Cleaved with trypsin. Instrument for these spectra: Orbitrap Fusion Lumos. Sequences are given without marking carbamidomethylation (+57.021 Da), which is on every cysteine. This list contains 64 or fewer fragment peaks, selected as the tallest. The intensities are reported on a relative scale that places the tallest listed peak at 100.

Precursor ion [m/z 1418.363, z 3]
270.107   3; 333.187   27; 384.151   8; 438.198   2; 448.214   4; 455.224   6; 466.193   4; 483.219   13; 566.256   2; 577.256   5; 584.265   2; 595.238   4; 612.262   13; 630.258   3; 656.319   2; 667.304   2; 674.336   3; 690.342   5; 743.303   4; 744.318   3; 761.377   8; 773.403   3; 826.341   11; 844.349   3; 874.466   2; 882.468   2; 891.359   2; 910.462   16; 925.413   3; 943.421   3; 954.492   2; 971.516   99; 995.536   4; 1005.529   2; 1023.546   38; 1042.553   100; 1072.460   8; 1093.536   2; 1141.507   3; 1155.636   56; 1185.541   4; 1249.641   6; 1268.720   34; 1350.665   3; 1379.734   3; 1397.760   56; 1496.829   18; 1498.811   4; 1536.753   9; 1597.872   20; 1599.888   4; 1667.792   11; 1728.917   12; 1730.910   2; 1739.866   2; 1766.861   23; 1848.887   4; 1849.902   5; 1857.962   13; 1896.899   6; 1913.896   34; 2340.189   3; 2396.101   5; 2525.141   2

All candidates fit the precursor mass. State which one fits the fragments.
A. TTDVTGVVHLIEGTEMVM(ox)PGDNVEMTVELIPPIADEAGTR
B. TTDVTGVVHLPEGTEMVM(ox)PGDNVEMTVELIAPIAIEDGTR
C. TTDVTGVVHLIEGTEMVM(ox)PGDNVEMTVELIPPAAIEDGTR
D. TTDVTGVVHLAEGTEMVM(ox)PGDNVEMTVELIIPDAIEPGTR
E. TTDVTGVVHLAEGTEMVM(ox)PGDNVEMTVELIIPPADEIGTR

Option: B; peptide: TTDVTGVVHLPEGTEMVM(ox)PGDNVEMTVELIAPIAIEDGTR. b and y ions matched in the spectrum: 5 for A, 27 for B, 9 for C, 6 for D and 8 for E.

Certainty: confident
Matched peaks: 270.11 (internal-PGD), 333.19 (y3), 384.15 (internal-PGDN), 448.21 (y4), 483.22 (internal-PGDNV), 577.26 (y5), 612.26 (internal-PGDNVE), 656.32 (b7-H2O), 674.34 (b7), 690.34 (y6), 761.38 (y7), 773.40 (b8), 874.47 (y8), 882.47 (a9), 910.46 (b9), 954.49 (y9-NH3), 971.52 (y9), 1005.53 (b10-H2O), 1023.55 (b10), 1042.55 (y10), 1155.64 (y11), 1249.64 (b12), 1268.72 (y12), 1397.76 (y13), 1496.83 (y14), 1536.75 (b15), 1597.87 (y15), 1667.79 (b16), 1728.92 (y16), 1766.86 (b17), 1849.90 (b18-CH4SO), 1857.96 (y17), 1913.90 (b18), 2340.19 (y22), 2396.10 (b23), 2525.14 (b24)